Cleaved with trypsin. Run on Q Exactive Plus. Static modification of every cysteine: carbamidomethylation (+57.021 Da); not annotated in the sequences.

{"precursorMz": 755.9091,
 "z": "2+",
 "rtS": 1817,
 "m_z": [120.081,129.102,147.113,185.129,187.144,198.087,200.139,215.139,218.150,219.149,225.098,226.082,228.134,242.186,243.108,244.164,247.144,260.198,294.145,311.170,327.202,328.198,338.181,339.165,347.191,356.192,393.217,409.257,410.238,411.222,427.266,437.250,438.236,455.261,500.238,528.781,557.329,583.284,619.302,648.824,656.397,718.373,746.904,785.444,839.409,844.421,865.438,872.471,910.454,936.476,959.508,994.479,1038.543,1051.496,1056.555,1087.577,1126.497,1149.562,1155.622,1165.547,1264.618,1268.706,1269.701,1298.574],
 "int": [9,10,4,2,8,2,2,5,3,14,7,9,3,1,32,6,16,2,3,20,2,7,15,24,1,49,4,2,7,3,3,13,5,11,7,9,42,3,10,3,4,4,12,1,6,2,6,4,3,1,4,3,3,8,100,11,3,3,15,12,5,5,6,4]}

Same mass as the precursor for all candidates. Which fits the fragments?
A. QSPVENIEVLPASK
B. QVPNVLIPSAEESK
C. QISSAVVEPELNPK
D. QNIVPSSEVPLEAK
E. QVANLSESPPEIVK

Final answer: D, QNIVPSSEVPLEAK.

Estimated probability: 0.99
Interpreted peaks: 129.10 y1-H2O; 147.11 y1; 200.14 y2-H2O; 218.15 y2; 225.10 b2-H2O; 226.08 b2-NH3; 228.13 int NI; 243.11 b2; 327.20 int NIV; 328.20 a3; 338.18 b3-H2O; 339.17 b3-NH3; 347.19 y3; 356.19 b3; 411.22 int PLEA; 427.27 a4; 437.25 b4-H2O; 438.24 b4-NH3; 455.26 b4; 500.24 int PSSEV; 528.78 y10++; 557.33 y5; 656.40 y6; 746.90 precursor-H2O++; 785.44 y7; 872.47 y8; 936.48 b9-H2O; 959.51 y9; 1038.54 y10-H2O; 1056.56 y10; 1155.62 y11; 1268.71 y12; 1269.70 y12 isotope
Probable co-eluting peptide: VFVNGEFVGGGSDVK (2+, m/z 755.88): 247.14 b2; 619.30 y7; 718.37 y8; 865.44 y9; 994.48 y10; 1165.55 y12; 1264.62 y13